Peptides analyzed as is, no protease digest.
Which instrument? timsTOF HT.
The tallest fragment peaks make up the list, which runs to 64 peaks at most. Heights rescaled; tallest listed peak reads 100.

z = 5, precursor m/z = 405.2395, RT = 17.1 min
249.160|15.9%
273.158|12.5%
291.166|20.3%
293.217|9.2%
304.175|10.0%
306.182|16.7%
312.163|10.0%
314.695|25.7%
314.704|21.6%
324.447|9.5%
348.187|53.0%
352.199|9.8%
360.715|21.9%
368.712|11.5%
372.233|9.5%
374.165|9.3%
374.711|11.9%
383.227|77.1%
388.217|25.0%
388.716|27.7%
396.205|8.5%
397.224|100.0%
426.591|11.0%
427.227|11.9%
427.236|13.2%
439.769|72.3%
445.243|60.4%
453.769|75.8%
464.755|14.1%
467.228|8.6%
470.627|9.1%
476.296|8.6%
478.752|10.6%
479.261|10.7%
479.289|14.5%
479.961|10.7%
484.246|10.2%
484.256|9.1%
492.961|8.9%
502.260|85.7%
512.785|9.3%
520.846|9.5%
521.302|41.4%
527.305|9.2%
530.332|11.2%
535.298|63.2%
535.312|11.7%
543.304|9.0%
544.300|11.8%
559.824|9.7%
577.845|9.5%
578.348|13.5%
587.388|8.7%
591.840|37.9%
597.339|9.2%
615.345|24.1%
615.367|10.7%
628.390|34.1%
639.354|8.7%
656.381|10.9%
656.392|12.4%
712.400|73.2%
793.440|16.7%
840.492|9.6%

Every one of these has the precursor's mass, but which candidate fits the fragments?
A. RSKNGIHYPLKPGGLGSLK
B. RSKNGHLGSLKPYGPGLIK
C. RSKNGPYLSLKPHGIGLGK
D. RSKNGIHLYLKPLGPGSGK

D, which is RSKNGIHLYLKPLGPGSGK.

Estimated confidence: very strong
What each peak is: 291.166: y3 +SGK, 348.187: y4 +G, 445.243: y5 +P, 502.260: y6 +G, 615.345: y7 +L, 712.400: y8 +P, 840.492: y9 +K, 615.367: y12^2 +LYL, 372.233: b3 +RSK, 543.304: b5 +NG, 656.381: b6 +I, 793.440: b7 +H, 397.224: b7^2, 453.769: b8^2 +L, 535.298: b9^2 +Y, 591.840: b10^2 +L, 273.158: y3-H2O, 427.227: y5-H2O, 484.256: y6-H2O, 597.339: y7-H2O, 639.354: b6-NH3, 388.217: b7-H2O^2, 388.716: b7-NH3^2, 628.390: a6